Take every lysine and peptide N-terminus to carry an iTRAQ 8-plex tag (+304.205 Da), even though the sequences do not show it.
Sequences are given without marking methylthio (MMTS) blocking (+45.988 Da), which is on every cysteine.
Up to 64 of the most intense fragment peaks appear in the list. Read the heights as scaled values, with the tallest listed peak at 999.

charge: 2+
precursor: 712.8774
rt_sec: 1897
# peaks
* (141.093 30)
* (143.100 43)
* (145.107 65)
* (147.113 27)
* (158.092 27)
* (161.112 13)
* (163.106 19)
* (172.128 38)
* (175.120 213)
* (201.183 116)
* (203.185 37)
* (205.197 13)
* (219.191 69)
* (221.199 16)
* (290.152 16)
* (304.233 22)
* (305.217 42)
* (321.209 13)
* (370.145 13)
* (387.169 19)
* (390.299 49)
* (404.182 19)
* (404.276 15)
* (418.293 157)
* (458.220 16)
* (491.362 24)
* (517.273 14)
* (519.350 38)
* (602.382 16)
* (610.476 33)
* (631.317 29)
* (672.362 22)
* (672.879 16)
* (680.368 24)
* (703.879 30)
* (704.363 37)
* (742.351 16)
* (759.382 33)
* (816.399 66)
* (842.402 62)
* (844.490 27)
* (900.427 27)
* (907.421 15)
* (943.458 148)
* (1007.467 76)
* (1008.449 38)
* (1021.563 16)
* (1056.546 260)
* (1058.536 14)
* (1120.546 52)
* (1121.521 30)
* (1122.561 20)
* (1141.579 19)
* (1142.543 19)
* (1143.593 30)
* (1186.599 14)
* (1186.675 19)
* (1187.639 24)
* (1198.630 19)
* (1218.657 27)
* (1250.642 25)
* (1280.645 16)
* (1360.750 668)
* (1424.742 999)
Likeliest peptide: ITM(+15.99)QNLNDR
Est. probability: 0.50
Other candidates: LTM(+15.99)QNLNDR, probability 0.50
Precursor neutral mass: 1423.740 Da
Ion assignments (best match): 175.120: y1+, 418.293: b1+, 943.458: y8-CH4SO+, 1007.467: y8+, 390.299: a1+, 519.350: b2+, 704.363: precursor-NH3++, 759.382: y6+, 703.879: precursor-H2O++, 631.317: y5+, 844.490: b5-CH4SO+, 158.092: y1-NH3+, 1250.642: b8+, 404.182: y3+, 387.169: y3-NH3+, 602.382: b3-CH4SO+, 742.351: y6-NH3+, 1021.563: b6+, 517.273: y4+

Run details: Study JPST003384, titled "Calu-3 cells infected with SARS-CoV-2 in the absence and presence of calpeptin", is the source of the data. The analysed material came from Homo sapiens. Experimental condition: strain: Calu-3; material: cells. Digestion: trypsin. The instrument in this experiment was TripleTOF 5600.